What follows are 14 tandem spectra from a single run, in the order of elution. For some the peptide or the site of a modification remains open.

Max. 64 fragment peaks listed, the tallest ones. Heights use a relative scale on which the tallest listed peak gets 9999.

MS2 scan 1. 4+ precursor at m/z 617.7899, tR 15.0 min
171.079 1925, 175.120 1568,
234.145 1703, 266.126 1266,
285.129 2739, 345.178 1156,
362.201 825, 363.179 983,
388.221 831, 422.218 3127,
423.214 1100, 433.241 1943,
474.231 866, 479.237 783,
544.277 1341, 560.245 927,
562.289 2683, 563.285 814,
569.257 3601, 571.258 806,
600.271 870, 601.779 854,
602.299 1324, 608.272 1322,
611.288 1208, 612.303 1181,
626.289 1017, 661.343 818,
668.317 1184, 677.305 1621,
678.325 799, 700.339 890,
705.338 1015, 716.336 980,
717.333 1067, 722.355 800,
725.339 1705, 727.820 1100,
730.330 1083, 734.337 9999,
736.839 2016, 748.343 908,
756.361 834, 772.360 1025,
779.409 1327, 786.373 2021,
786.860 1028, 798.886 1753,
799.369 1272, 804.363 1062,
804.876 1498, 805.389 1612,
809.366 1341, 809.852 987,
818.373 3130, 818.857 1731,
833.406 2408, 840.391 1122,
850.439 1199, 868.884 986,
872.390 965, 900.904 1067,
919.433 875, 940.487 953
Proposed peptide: HQGVM[Oxidation]VGMGQK[Dimethyl]DC[Carbamidomethyl]YVGDEAQSK (confidence 0.80)
Matched peaks: 234.145 = y2, 266.126 = b2, 285.129 = b5(2+), 345.178 = y3-NH3, 362.201 = y3, 363.179 = b7(2+), 422.218 = b4, 433.241 = y4, 544.277 = y5-H2O, 562.289 = y5, 569.257 = b5, 661.343 = b7-CH4SO, 668.317 = b6, 677.305 = y6, 705.338 = y12-H2O(2+), 716.336 = y7-H2O, 725.339 = b7, 727.820 = b13-H2O(2+), 734.337 = y7, 736.839 = b13(2+), 809.366 = b14-H2O(2+), 809.852 = b14-NH3(2+), 818.373 = b14(2+), 833.406 = y8, 872.390 = y15(2+), 900.904 = y16(2+)

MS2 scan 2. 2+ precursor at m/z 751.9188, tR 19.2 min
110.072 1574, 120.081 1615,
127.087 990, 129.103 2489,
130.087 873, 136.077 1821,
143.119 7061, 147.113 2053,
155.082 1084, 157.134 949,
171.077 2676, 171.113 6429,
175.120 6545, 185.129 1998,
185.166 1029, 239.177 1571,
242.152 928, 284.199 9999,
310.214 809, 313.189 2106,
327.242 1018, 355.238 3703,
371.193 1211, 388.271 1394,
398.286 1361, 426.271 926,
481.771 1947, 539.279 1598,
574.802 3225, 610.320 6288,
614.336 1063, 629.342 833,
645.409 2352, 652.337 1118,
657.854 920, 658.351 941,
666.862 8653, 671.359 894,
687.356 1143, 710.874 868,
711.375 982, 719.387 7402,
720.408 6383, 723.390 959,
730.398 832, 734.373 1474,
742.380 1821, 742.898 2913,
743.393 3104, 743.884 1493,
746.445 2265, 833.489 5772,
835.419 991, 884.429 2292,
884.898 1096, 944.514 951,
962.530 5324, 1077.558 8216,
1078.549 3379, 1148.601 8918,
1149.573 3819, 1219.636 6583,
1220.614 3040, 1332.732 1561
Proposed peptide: GILAADESTGSIAK[Methyl]R (confidence 0.85)
Matched intensity: 62%; Cleavages seen: 10 of 14; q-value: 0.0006
Matched peaks: 143.119 = a2, 157.134 = internal LA-CO, 171.113 = b2, 175.120 = y1, 185.129 = internal LA, 284.199 = b3, 327.242 = a4, 355.238 = b4, 371.193 = internal LAAD, 388.271 = y3, 426.271 = b5, 481.771 = y9(2+), 539.279 = y10(2+), 574.802 = y11(2+), 610.320 = y12(2+), 645.409 = y6, 652.337 = b7-H2O, 657.854 = y13-H2O(2+), 658.351 = y13-NH3(2+), 666.862 = y13(2+), 743.393 = prec-NH3(2+), 746.445 = y7, 833.489 = y8, 944.514 = y9-H2O, 962.530 = y9, 1077.558 = y10, 1148.601 = y11, 1219.636 = y12, 1332.732 = y13

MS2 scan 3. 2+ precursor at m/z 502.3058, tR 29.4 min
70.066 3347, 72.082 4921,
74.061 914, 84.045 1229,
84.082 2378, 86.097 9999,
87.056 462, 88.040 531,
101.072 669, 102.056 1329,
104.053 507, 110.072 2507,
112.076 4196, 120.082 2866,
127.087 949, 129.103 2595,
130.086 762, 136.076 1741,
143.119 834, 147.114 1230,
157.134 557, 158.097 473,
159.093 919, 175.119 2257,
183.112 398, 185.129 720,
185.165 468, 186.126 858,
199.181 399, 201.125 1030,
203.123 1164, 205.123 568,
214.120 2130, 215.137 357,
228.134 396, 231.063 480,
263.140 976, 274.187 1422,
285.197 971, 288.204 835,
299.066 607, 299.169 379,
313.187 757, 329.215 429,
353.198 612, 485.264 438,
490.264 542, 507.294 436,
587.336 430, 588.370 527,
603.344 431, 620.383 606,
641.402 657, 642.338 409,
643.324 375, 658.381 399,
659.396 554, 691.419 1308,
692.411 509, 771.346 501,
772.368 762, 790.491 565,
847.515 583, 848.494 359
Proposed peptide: K[Formyl]GVAINFVK (confidence 0.90)
Matched intensity: 48%; Cleavages seen: 6 of 8
Matched peaks: 72.082 = Imm-V, 84.082 = Imm-K-NH3, 86.097 = Imm-L/I, 87.056 = Imm-N, 120.082 = Imm-F, 129.103 = a1, 130.086 = y1-NH3, 147.114 = y1, 157.134 = internal AI-CO, 185.129 = internal AI, 186.126 = a2, 214.120 = b2, 228.134 = internal IN, 285.197 = a3, 313.187 = b3, 490.264 = y4-NH3, 507.294 = y4, 603.344 = y5-NH3, 620.383 = y5, 691.419 = y6, 790.491 = y7, 847.515 = y8

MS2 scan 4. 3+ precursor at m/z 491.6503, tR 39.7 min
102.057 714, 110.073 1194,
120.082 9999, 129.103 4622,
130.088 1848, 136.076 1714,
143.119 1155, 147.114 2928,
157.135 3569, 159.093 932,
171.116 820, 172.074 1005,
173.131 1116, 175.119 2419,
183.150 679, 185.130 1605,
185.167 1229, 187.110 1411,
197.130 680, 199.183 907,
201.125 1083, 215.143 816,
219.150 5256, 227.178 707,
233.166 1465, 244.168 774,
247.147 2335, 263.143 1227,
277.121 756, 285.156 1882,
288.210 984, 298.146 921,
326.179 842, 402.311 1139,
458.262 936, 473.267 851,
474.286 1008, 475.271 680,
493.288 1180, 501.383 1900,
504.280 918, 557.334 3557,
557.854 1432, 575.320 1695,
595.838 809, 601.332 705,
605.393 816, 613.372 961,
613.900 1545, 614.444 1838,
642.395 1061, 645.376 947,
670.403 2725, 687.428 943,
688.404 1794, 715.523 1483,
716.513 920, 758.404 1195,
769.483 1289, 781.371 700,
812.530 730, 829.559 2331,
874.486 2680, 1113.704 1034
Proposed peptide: VFIGNLNTLVVK[Dimethyl]K (confidence 0.90)
Matched intensity: 40%; Cleavages seen: 8 of 12; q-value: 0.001
Matched peaks: 120.082 = Imm-F, 129.103 = y1-H2O, 130.088 = y1-NH3, 147.114 = y1, 219.150 = a2, 247.147 = b2, 285.156 = internal IGN, 402.311 = y3, 501.383 = y4, 605.393 = y11-NH3(2+), 613.900 = y11(2+), 687.428 = y12(2+), 715.523 = y6, 812.530 = y7-NH3, 829.559 = y7, 1113.704 = y10

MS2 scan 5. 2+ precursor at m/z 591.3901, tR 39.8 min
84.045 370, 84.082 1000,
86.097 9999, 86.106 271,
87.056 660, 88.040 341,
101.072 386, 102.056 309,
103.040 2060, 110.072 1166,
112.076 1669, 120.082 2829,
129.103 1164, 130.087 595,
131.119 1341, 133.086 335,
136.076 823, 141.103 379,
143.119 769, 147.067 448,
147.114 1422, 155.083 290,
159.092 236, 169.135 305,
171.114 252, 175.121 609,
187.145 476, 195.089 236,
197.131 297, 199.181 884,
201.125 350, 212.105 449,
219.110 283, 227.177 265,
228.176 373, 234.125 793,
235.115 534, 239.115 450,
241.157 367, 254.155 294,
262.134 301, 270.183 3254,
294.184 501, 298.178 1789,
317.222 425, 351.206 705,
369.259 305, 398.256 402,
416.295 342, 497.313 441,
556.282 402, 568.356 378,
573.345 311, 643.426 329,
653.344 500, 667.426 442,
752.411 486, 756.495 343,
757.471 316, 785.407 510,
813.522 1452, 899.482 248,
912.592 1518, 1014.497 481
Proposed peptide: LK[Formyl]VGLQVVAVK (confidence 0.60) / [Formyl]-LKVGLQVVAVK (confidence 0.30)
Positional isomers that this scan does not fully resolve.
Matched peaks for the leading candidate: 84.045 = Imm-Q-NH3, 84.082 = Imm-K-NH3, 86.097 = Imm-L/I, 101.072 = Imm-Q, 129.103 = y1-H2O, 130.087 = y1-NH3, 147.114 = y1, 270.183 = b2, 317.222 = y3, 369.259 = b3, 416.295 = y4, 643.426 = y6, 667.426 = b6, 756.495 = y7, 813.522 = y8, 912.592 = y9

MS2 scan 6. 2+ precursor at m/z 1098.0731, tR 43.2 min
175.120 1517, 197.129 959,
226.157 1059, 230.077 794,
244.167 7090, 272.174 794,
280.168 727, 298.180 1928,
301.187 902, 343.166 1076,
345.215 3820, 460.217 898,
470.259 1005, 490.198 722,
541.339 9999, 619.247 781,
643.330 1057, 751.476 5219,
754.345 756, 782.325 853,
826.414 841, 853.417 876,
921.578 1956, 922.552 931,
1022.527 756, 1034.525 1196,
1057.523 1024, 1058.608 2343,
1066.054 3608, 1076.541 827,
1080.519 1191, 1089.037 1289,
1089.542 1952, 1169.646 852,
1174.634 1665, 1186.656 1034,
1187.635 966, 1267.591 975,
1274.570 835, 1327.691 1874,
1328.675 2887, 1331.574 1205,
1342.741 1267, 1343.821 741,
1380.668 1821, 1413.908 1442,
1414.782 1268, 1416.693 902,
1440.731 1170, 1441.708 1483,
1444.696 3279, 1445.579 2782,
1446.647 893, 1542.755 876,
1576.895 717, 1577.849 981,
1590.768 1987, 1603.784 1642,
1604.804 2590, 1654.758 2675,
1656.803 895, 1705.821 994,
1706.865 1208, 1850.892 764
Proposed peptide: NDLM[Oxidation]EYAK[Formyl]QHGIPIPVTPK (confidence 0.85)
Matched intensity: 40%; Cleavages seen: 10 of 18; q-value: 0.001
Matched peaks: 226.157 = y2-H2O, 230.077 = b2, 244.167 = y2, 280.168 = internal PVT-H2O, 298.180 = internal PVT, 343.166 = b3, 345.215 = y3, 490.198 = b4, 541.339 = y5, 619.247 = b5, 751.476 = y7, 921.578 = y9, 1089.542 = prec-NH3(2+), 1274.570 = b10, 1331.574 = b11, 1380.668 = b12-CH4SO, 1576.895 = y14, 1850.892 = b16

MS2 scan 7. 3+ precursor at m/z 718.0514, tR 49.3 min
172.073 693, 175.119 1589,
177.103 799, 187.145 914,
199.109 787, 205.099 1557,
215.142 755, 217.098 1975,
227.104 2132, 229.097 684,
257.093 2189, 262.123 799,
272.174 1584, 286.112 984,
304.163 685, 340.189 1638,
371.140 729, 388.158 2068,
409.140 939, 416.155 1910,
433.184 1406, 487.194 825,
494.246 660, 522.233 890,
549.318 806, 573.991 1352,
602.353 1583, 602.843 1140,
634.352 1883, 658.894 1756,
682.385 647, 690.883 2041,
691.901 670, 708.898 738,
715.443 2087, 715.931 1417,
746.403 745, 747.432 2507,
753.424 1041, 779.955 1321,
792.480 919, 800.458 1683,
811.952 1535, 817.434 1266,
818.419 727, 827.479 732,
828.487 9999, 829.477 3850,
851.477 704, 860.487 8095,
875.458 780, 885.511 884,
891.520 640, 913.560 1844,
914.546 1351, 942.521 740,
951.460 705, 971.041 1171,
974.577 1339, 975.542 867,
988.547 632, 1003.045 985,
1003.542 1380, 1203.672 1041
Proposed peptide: FGGGNPELLTQM[Oxidation]VSK[Dimethyl]GFLGR (confidence 0.85)
Matched intensity: 50%; Cleavages seen: 11 of 19; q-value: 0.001
Matched peaks: 172.073 = internal GGG, 175.119 = y1, 177.103 = a2, 205.099 = b2, 262.123 = b3, 340.189 = internal PEL, 416.155 = b5-NH3, 433.184 = b5, 549.318 = y5, 602.353 = y11-CH4SO(2+), 634.352 = y11(2+), 658.894 = y12-CH4SO(2+), 682.385 = y12-NH3(2+), 690.883 = y12(2+), 747.432 = y13(2+), 779.955 = y14-CH4SO(2+), 792.480 = y7, 811.952 = y14(2+), 828.487 = y15-CH4SO(2+), 851.477 = y15-H2O(2+), 860.487 = y15(2+), 971.041 = y19-CH4SO(2+), 1003.045 = y19(2+), 1003.542 = y19(2+) iso1

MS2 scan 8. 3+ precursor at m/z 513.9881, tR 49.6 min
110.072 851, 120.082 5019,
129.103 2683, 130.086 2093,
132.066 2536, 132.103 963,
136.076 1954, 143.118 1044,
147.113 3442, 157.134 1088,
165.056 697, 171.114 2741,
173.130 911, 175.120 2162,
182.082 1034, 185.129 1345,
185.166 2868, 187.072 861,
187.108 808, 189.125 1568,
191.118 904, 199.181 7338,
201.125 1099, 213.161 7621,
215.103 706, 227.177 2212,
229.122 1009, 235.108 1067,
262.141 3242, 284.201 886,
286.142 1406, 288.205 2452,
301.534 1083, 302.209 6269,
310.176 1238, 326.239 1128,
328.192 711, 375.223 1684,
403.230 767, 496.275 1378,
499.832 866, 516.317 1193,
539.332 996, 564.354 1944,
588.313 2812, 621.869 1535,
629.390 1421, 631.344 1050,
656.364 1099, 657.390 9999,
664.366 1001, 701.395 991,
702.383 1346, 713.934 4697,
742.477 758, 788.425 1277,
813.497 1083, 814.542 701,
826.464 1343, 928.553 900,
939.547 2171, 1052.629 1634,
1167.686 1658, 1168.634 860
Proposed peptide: ILADEALK[Dimethyl]LGILDK (confidence 0.85)
Matched intensity: 35%; Cleavages seen: 10 of 13; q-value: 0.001
Matched peaks: 129.103 = y1-H2O, 130.086 = y1-NH3, 147.113 = y1, 199.181 = a2, 227.177 = b2, 262.141 = y2, 375.223 = y3, 499.832 = y9(2+), 564.354 = y10(2+), 621.869 = y11(2+), 657.390 = y12(2+), 713.934 = y13(2+), 814.542 = y7, 1052.629 = b10

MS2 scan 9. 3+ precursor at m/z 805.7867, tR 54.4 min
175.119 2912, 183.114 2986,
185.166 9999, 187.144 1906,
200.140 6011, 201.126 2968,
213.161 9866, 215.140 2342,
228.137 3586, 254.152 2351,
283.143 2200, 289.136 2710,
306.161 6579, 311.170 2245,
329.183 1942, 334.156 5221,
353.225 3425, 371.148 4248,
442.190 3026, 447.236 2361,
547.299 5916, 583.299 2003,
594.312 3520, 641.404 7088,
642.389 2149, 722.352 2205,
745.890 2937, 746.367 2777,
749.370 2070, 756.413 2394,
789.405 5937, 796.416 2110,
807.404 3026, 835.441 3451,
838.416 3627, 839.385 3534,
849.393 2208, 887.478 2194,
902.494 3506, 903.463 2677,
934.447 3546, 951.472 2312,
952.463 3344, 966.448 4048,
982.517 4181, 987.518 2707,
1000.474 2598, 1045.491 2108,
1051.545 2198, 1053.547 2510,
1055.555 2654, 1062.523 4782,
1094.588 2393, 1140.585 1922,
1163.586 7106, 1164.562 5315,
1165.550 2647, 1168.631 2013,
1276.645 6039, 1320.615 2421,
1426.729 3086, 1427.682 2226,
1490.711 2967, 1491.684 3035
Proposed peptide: unassigned

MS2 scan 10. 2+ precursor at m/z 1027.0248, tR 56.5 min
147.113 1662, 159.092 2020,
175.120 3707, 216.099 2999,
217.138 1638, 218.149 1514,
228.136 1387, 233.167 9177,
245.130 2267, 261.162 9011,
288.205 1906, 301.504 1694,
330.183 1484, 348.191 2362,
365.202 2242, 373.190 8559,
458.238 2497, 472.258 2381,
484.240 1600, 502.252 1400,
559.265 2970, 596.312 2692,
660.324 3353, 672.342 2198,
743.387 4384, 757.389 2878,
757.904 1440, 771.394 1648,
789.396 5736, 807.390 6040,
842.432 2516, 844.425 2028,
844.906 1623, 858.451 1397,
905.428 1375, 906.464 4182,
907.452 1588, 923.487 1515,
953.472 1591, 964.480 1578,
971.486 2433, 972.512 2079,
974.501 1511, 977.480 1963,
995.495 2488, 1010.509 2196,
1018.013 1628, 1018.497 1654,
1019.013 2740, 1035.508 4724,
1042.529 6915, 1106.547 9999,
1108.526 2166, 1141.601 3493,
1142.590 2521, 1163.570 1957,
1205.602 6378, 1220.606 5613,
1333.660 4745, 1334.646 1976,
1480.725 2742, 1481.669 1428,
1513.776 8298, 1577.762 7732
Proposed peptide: no confident match

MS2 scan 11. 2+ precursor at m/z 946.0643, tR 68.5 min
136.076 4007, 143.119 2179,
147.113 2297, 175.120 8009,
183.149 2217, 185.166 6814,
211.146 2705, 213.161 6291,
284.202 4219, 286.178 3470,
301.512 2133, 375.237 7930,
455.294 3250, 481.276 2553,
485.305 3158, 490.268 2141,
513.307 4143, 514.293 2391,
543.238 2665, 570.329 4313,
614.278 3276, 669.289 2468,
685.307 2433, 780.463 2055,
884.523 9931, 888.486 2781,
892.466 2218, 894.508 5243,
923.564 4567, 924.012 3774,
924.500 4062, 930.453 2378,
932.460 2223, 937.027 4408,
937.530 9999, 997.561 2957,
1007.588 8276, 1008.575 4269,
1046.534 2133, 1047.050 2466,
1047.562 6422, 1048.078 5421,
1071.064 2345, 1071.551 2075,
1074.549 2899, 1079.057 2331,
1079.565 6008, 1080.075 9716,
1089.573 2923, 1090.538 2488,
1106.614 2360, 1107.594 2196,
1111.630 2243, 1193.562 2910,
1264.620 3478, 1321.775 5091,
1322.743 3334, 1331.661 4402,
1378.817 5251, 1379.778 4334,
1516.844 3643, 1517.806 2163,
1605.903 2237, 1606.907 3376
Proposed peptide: K[Dimethyl]EGGLGPLNIPLLADVTR (confidence 0.85)
Matched intensity: 35%; Cleavages seen: 9 of 17; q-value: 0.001
Matched peaks: 175.120 = y1, 286.178 = b2, 375.237 = y3, 490.268 = y4, 513.307 = b5, 570.329 = b6, 780.463 = b8, 884.523 = y8, 894.508 = b9, 937.530 = prec-NH3(2+), 1007.588 = b10, 1111.630 = y10, 1321.775 = y12, 1378.817 = y13, 1516.844 = b15, 1605.903 = y16, 1606.907 = y16 iso1

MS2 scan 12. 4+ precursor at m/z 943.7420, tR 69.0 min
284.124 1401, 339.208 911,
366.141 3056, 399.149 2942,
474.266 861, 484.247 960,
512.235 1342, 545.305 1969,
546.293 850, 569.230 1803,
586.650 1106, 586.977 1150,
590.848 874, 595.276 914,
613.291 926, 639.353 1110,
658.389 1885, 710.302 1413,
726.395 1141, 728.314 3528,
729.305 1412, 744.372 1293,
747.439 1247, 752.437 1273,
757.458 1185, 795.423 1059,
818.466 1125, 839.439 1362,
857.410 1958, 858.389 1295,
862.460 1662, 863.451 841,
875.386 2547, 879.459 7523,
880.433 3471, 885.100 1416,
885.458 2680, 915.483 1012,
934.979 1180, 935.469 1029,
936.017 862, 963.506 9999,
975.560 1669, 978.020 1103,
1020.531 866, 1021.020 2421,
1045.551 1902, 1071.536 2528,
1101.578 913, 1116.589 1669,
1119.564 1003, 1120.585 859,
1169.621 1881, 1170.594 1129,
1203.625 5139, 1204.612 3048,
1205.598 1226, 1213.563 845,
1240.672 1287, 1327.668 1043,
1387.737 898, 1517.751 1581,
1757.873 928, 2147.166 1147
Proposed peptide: GSITSVQAIYVPADDLTDPAPATTFAH[Carbamidomethyl]LDATTVLSR (confidence 0.40)
Matched peaks: 284.124 = internal PAD, 399.149 = internal PADD, 512.235 = internal PADDL, 586.650 = y16(3+), 658.389 = y6-H2O, 747.439 = y7, 795.423 = y14(2+), 862.460 = y8, 879.459 = y16(2+), 885.100 = y25(3+), 963.506 = y18(2+), 975.560 = y9, 1020.531 = b10, 1021.020 = y19(2+), 1071.536 = y20(2+), 1101.578 = b11-H2O, 1119.564 = y21-NH3(2+), 1169.621 = y10, 1240.672 = y11, 1387.737 = y12, 1517.751 = b15, 1757.873 = y33(2+)

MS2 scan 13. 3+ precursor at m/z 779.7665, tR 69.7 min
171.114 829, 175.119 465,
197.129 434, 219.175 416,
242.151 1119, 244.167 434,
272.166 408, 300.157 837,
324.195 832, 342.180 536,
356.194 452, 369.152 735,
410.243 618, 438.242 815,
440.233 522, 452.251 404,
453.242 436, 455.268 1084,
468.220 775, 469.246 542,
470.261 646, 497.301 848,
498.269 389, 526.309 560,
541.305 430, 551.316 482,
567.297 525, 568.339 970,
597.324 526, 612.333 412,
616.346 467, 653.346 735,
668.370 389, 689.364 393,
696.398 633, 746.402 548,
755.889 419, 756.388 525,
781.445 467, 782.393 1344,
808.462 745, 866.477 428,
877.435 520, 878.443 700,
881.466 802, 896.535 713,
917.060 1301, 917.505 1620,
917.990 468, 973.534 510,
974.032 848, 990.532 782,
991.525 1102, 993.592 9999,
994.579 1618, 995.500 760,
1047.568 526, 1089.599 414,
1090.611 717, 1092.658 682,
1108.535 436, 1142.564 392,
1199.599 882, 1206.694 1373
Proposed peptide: LGEIVTTIPTIGFNVETVEYK[Methyl] (confidence 0.65) / LGEIVTTIPTIGFNVETVE[Methyl]YK (confidence 0.15)
Positional isomers that this scan does not fully resolve.
Matched peaks for the leading candidate: 171.114 = b2, 300.157 = b3, 324.195 = y2, 453.242 = y3, 653.346 = y5, 696.398 = b7-H2O, 755.889 = y13(2+), 756.388 = y13(2+) iso1, 782.393 = y6, 881.466 = y7, 995.500 = y8, 1142.564 = y9, 1199.599 = y10

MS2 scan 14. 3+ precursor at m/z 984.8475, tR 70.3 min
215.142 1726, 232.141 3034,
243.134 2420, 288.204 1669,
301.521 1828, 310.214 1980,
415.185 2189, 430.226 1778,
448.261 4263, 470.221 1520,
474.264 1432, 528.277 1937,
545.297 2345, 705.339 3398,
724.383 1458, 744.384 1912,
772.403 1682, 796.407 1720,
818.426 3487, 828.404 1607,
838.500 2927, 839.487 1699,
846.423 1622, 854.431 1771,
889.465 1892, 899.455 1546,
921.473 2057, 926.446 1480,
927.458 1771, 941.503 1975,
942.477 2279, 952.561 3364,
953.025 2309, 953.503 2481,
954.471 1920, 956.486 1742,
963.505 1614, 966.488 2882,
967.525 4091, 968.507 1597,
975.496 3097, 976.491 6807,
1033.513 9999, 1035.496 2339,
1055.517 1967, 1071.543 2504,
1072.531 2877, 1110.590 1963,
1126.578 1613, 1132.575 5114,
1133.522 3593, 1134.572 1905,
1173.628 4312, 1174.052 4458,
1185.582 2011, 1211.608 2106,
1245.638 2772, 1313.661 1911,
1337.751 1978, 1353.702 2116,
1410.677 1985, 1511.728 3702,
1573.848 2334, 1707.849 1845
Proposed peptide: ELLTEFGYK[Methyl]GEETPVIVGSALC[Carbamidomethyl]ALEGR (confidence 0.55) / ELLTEFGYKGE[Methyl]ETPVIVGSALC[Carbamidomethyl]ALEGR (confidence 0.15) / ELLTEFGYKGEE[Methyl]TPVIVGSALC[Carbamidomethyl]ALEGR (confidence 0.15)
Positional isomers that this scan does not fully resolve.
Matched peaks for the leading candidate: 215.142 = a2, 232.141 = y2, 243.134 = b2, 310.214 = internal PVI, 474.264 = y4, 528.277 = y5-NH3, 545.297 = y5, 705.339 = y6, 818.426 = y7, 854.431 = b15(2+), 889.465 = y8, 976.491 = y9, 1033.513 = y10, 1110.590 = y21(2+), 1132.575 = y11, 1134.572 = b10-H2O, 1245.638 = y12, 1410.677 = b12, 1511.728 = b13, 1707.849 = b15

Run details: In terms of species, the sample is from Homo sapiens. Sample conditions: material: kidney biopsy, formalin-fixed paraffin-embedded; clinical group: focal segmental glomerulosclerosis (children). Cleavage enzyme: trypsin. Fragmentation: HCD; instrument: Q Exactive HF.